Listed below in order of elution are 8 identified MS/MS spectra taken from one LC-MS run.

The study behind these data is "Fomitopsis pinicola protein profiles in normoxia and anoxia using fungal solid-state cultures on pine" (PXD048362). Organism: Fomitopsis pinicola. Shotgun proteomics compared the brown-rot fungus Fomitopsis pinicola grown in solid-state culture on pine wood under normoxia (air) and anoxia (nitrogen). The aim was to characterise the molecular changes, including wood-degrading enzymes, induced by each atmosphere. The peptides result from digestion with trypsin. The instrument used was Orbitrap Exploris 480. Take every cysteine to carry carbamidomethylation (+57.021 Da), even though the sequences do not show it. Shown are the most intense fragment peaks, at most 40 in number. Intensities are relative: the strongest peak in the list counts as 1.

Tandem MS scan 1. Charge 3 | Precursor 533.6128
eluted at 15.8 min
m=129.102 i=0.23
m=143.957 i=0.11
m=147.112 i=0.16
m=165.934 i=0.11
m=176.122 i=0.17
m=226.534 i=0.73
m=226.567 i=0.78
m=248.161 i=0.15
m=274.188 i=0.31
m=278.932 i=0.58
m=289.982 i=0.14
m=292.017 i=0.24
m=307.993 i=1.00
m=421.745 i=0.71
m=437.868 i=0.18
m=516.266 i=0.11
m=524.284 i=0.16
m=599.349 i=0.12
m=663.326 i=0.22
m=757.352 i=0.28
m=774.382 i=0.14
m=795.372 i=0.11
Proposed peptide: RLQEDDSRPVEVR (prob. 90%)
Peak labels:
y2	274.188
y5	599.349
y7++	421.745
b6	757.352
b11++	663.326

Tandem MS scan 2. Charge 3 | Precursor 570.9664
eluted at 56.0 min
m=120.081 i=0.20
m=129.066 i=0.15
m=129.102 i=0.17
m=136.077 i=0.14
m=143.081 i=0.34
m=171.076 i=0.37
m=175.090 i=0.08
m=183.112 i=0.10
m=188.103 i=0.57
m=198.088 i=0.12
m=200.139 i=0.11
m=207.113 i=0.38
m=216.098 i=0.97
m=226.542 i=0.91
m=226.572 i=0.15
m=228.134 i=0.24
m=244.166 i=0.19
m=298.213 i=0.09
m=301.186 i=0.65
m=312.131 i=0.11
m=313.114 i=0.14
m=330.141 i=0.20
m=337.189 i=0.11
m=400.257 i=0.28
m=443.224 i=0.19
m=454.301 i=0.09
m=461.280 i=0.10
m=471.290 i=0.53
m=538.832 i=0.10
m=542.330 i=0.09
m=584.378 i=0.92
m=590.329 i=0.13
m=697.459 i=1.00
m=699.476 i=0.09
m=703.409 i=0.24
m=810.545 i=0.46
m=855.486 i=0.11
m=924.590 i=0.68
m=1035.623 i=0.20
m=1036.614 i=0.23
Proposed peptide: LNAMSTYNILEASRK (prob. 90%)
Peak labels:
y4	461.280
y5	590.329
y6	703.409
b2	228.134
y1-H2O	129.102
a2	200.139
imm. Y	136.077

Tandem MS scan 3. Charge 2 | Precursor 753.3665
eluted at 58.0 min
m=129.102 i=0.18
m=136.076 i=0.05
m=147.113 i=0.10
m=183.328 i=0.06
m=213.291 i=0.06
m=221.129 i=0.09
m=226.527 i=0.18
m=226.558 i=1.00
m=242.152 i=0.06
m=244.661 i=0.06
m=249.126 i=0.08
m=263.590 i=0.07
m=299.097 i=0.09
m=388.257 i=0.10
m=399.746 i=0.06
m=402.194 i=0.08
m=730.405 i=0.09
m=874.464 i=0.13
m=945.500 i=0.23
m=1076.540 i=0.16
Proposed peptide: DGSGLMASNGIDAGIK (prob. 90%)
Peak labels:
y1	147.113
y4	388.257
y9	874.464
y10	945.500
y11	1076.540
y1-H2O	129.102
b4-H2O	299.097
internal AGI	242.152

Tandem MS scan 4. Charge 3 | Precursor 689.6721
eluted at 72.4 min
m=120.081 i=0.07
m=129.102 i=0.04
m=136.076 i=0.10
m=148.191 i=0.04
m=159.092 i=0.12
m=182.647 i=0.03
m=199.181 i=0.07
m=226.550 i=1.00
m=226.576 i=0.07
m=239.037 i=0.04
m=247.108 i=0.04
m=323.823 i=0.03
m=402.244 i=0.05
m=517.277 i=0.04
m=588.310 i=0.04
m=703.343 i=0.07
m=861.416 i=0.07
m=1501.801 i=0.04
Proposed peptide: IIQHLWDNWGTDADGGLR (prob. 90%)
Peak labels:
y4	402.244
y5	517.277
y6	588.310
y7	703.343
y9	861.416
a2	199.181
imm. W	159.092

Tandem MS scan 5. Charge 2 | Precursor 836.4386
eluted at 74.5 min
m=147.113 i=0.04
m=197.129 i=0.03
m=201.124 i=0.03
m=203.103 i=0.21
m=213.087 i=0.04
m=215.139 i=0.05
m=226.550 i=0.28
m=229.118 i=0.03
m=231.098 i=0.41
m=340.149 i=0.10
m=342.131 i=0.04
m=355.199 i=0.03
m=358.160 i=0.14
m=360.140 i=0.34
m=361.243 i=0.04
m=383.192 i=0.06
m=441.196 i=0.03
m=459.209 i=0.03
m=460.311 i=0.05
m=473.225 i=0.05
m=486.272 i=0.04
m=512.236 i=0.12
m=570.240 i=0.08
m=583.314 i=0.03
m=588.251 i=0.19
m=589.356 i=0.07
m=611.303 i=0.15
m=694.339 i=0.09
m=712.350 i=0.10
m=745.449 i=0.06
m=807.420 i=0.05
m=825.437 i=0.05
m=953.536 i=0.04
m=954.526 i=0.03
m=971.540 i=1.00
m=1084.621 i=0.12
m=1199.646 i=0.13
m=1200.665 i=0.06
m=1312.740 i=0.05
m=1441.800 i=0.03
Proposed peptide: TEELDIPEGVEVTIK (prob. 99%)
Peak labels:
y1	147.113
y3	361.243
y4	460.311
y5	589.356
y7	745.449
y9	971.540
y9++	486.272
y10	1084.621
y11	1199.646
y12	1312.740
y13	1441.800
b2	231.098
b3	360.140
b4	473.225
b5	588.251
y9-H2O	953.536
y9-NH3	954.526
b2-H2O	213.087
b3-H2O	342.131
b5-H2O	570.240
a2	203.103
internal TI-H2O	197.129
internal VT	201.124
internal TI	215.139
internal LD	229.118
internal ELD-H2O	340.149
internal ELD	358.160
internal PEGV	383.192
internal PEGVE	512.236
internal PEGVEV	611.303

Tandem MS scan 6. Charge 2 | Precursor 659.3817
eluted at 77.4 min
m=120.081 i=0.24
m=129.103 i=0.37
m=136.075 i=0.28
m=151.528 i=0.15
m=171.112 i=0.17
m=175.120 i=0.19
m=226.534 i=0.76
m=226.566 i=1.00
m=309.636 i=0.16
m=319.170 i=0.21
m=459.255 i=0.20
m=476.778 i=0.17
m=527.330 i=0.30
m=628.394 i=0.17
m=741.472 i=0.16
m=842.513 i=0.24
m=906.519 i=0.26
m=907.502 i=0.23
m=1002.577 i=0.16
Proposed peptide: LGLQTIM(ox)LLSGR (prob. 90%)
Peak labels:
y1	175.120
y3	319.170
y8	906.519
b2	171.112
y5-H2O	527.330
y8-CH4SO	842.513

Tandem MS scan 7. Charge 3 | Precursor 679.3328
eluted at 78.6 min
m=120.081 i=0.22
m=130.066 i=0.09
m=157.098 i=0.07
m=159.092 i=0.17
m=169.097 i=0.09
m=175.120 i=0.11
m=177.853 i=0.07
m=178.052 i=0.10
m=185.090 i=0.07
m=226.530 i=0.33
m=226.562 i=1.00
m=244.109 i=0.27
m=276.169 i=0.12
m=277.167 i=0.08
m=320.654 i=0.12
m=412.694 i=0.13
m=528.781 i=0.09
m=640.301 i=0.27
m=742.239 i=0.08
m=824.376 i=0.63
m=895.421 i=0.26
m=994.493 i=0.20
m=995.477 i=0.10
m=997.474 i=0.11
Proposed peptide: WGILWDDGVVAPSPACHR (prob. 90%)
Peak labels:
y1	175.120
y5	640.301
y5++	320.654
y7++	412.694
y8	895.421
y9	994.493
b2	244.109
internal GV	157.098
internal AP	169.097
imm. W	159.092

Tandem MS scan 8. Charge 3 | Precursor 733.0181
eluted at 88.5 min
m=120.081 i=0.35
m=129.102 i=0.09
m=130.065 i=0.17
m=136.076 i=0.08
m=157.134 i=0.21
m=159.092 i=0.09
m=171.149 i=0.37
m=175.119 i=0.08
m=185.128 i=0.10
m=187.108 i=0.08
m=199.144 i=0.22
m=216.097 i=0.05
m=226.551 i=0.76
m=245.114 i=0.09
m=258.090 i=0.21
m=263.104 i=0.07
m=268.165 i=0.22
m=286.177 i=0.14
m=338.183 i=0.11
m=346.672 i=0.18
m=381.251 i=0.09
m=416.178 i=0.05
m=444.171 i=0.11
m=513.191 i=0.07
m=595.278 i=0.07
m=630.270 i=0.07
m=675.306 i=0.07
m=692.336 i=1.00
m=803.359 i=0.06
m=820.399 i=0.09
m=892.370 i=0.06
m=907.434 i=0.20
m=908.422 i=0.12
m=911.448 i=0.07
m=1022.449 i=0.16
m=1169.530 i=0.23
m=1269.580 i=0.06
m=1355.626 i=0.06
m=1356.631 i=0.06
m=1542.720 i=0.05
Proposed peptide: VVSLPCWSVFDSQPQEYR (prob. 99%)
Peak labels:
y1	175.119
y2	338.183
y4	595.278
y5	692.336
y5++	346.672
y6	820.399
y7	907.434
y8	1022.449
y9	1169.530
y11	1355.626
b2	199.144
b3	286.177
y5-NH3	675.306
y6-NH3	803.359
b3-H2O	268.165
b4-H2O	381.251
b8-H2O	911.448
a2	171.149
internal VS	187.108
internal SQ	216.097
internal PC	258.090
internal FD	263.104
internal PCW	444.171
internal PCWSV	630.270
imm. F	120.081
imm. Y	136.076
imm. W	159.092
y11 isotope	1356.631